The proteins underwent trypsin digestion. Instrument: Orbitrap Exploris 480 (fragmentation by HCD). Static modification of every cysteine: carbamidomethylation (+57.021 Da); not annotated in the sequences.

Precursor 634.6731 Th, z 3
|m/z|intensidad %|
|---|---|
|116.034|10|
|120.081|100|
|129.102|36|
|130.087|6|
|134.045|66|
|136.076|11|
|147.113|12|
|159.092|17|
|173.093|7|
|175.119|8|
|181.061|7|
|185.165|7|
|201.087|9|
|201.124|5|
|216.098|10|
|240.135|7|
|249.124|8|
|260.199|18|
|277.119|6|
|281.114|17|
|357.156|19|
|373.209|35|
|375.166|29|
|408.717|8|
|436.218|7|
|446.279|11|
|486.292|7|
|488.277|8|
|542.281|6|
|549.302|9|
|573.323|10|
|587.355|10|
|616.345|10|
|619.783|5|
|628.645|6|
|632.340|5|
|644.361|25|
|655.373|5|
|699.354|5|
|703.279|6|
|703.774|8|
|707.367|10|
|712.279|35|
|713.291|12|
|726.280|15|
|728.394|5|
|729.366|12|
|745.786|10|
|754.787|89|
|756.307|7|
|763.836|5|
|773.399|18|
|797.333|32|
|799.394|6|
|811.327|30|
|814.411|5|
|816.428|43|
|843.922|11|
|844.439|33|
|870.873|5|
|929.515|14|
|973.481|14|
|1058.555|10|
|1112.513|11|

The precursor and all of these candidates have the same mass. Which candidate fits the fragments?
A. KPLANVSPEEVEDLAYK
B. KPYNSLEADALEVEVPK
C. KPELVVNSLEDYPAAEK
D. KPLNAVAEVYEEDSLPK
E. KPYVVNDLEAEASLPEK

E, that is, KPYVVNDLEAEASLPEK.

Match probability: 0.90
Peak annotations: 129.102 [y1-H2O], 130.087 [y1-NH3], 136.076 [immonium Y], 147.113 [y1], 373.209 [y3], 408.717 [b7 2+], 486.292 [y4], 573.323 [y5], 587.355 [b5], 644.361 [y6], 773.399 [y7], 799.394 [b7-NH3], 816.428 [b7], 844.439 [y8], 929.515 [b8], 973.481 [y9], 1058.555 [b9]